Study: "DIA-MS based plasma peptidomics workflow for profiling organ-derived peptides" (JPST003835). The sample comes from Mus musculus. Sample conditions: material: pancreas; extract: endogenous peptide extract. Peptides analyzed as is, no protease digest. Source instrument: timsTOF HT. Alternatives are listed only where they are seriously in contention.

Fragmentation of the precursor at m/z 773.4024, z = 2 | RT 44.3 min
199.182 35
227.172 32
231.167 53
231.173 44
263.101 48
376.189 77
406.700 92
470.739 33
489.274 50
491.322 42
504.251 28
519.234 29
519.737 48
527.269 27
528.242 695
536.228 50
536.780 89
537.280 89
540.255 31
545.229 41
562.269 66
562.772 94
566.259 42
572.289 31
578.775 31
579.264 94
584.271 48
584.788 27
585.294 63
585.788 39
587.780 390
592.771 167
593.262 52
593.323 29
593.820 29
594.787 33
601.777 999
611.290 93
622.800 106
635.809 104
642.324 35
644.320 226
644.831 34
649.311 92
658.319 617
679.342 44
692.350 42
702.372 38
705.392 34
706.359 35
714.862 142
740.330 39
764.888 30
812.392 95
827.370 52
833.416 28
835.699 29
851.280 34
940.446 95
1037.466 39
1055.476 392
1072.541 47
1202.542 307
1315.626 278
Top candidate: AGDPNRESLDFLLV
How sure: high
Other candidates: -
Modifications: none
Calculated mass: 1544.7835 Da
Intensity explained: 63%
Backbone bonds with an ion: 8 of 13
Protein: Islet amyloid polypeptide (Iapp, P12968)
Residues: 80-93
Taxon: Mus musculus
Order not shown by the fragments: A1-R6
Explained peaks: b11^2 at 601.777 | b10^2 at 528.242 | b12^2 at 658.319 | b10 at 1055.476 | b11 at 1202.542 | b12 at 1315.626 | b11-H2O^2 at 592.771 | b13^2 at 714.862 | b9 at 940.446 | b6 at 611.290 | b12-H2O^2 at 649.311 | internal LDF at 376.189 | b11-NH3^2 at 593.262 | b8 at 827.370 | internal LDFL at 489.274 | internal DF at 263.101 | b10-NH3^2 at 519.737 | y2 at 231.173 | y4 at 491.322 | b10-H2O at 1037.466 | b7 at 740.330 | precursor-NH3^2 at 764.888 | b10-H2O^2 at 519.234